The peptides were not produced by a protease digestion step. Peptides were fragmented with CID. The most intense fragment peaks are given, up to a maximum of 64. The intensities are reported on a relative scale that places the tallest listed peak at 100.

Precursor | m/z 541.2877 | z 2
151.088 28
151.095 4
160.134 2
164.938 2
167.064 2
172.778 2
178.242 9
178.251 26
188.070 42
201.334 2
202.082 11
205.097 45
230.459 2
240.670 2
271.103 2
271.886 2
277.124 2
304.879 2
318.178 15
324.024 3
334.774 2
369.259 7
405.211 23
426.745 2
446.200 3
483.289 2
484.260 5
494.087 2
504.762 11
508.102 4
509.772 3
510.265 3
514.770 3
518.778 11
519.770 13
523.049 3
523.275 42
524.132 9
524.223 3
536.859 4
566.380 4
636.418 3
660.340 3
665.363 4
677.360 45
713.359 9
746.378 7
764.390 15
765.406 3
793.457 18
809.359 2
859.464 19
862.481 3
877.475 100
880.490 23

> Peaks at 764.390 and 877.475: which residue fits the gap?
Gap of 113.085 observed, consistent with residue mass 113.084 for leucine or isoleucine (L/I).

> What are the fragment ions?
ion	m/z
y1 +W	205.10
y2 +L	318.18
y3 +S	405.21
y5 +FI	665.36
y6 +K	793.46
y7 +S	880.49
y8^2+ +S	484.26
b2 +NS	202.08
b6	677.36
b7 +S	764.39
b8 +L	877.48
y7-18	862.48
b3-18	271.10
b7-18	746.38
b8-18	859.46

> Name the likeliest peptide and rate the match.
NSSKFISLW
Certainty: 0.99